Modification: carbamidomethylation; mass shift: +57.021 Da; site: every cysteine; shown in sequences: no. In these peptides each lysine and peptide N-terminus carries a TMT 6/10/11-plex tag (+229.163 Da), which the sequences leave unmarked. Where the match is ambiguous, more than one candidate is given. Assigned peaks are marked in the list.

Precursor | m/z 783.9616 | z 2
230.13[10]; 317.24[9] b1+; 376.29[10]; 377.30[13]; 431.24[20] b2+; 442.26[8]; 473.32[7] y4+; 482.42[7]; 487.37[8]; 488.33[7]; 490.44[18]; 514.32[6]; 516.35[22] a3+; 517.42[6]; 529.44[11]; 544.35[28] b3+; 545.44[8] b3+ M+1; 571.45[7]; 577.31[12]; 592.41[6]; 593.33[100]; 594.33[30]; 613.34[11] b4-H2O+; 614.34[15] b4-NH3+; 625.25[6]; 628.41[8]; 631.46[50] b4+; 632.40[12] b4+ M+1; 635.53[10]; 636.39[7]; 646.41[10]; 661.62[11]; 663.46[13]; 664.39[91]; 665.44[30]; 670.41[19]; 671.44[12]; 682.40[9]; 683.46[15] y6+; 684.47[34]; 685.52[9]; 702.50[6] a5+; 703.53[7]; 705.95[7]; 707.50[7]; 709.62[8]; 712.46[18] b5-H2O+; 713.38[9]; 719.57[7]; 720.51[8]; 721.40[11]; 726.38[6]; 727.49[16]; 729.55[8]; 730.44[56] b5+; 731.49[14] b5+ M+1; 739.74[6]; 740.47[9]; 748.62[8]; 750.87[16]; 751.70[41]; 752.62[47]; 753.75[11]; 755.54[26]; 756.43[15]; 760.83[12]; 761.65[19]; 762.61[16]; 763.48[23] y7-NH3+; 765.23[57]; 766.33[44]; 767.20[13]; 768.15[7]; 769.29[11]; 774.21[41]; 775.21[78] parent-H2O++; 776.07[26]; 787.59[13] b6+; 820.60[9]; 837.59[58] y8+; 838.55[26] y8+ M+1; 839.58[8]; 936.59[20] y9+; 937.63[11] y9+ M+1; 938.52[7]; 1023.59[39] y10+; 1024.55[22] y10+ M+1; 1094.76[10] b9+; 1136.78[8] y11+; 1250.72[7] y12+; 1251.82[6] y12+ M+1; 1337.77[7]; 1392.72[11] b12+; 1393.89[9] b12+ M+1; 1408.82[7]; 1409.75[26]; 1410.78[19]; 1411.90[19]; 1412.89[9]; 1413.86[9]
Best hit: SNLSVGPPLNLAR
Reliability: high
Formula: C66[13C]4H120N19[15N]O20 | Cleavages seen: 9 of 12 | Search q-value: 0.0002 | Order taken from the database: P8-L9, N10-A12

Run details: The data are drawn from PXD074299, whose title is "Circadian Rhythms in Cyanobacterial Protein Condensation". Sample organism: Synechococcus elongatus PCC 7942 = FACHB-805. Recorded for this sample: strain: PCC 7942; time: dusk; extract: insoluble pellet fraction. The peptides result from digestion with trypsin. Instrument = Orbitrap Fusion Lumos; fragmentation = CID. Fragment tolerance: 0.5 m/z.